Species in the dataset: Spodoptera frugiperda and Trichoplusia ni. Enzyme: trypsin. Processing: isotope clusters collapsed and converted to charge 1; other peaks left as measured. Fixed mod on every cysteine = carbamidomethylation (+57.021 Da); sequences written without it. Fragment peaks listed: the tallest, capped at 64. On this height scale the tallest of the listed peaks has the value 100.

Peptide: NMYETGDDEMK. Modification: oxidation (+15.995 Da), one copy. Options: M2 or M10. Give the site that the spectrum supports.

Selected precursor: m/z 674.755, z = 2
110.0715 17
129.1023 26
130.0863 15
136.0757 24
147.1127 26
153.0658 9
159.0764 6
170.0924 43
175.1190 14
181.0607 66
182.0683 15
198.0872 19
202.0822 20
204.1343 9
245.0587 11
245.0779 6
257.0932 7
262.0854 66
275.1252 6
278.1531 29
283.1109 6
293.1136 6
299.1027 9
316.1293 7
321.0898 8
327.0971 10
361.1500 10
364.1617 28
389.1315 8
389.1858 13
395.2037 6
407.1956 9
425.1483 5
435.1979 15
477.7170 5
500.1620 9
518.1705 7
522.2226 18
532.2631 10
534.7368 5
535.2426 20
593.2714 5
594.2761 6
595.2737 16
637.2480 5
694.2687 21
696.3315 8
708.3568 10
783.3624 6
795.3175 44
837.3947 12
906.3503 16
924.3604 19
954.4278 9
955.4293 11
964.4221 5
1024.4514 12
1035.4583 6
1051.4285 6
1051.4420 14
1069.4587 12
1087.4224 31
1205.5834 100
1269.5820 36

So it is M2: NM[+15.9949]YETGDDEMK. The assignment to M2 agrees with b2 at 262.0854, y7 at 795.3175 and y9 at 1087.4224, while the assignment to M10 does not.

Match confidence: 0.99
Assigned peaks:
ion	m/z
y1-H2O	129.1023
y1-NH3	130.0863
Y immonium	136.0757
y1	147.1127
b2-CH4SO	198.0872
b2-NH3	245.0587
b2	262.0854
y2	278.1531
b3-CH4SO	361.1500
internal TGDD	389.1315
y3-H2O	389.1858
y3	407.1956
b3	425.1483
y4	522.2226
y5	637.2480
y6	694.2687
y7	795.3175
y8-H2O	906.3503
y8	924.3604
y9	1087.4224